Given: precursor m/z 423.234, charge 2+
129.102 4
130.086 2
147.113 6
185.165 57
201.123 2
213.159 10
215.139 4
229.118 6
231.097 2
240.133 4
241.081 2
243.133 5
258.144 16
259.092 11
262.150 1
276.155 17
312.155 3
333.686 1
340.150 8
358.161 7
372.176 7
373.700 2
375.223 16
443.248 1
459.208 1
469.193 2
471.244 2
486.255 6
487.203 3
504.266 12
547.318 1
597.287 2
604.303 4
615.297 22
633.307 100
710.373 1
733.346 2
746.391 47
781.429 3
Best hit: VIEEVEK (confidence 0.99)
Calculated monoisotopic mass: 844.4542 Da; Bond coverage: 6 of 6; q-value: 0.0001; Taxon: Staphylococcus aureus; Stretches of unproven order: none
Ions assigned: y1-H2O 129.102 | y1-NH3 130.086 | y1 147.113 | a2 185.165 | internal EV-CO 201.123 | b2 213.159 | internal IE-CO 215.139 | internal EV 229.118 | internal EE-CO 231.097 | internal EE-H2O 241.081 | internal IE 243.133 | y2-H2O 258.144 | internal EE 259.092 | y2 276.155 | internal EEV-H2O 340.150 | internal EEV 358.161 | internal IEE 372.176 | y6^2 373.700 | y3 375.223 | a4 443.248 | b4 471.244 | y4-H2O 486.255 | internal EEVE 487.203 | y4 504.266 | y5-H2O 615.297 | y5 633.307 | y6 746.391

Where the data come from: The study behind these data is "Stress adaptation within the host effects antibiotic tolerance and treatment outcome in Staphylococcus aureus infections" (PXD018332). Sample source (organism): Staphylococcus aureus. Sample details: extract: insoluble protein fraction, trypsin digest. Cleavage enzyme: trypsin. The mass spectrometer used for acquisition was Q Exactive.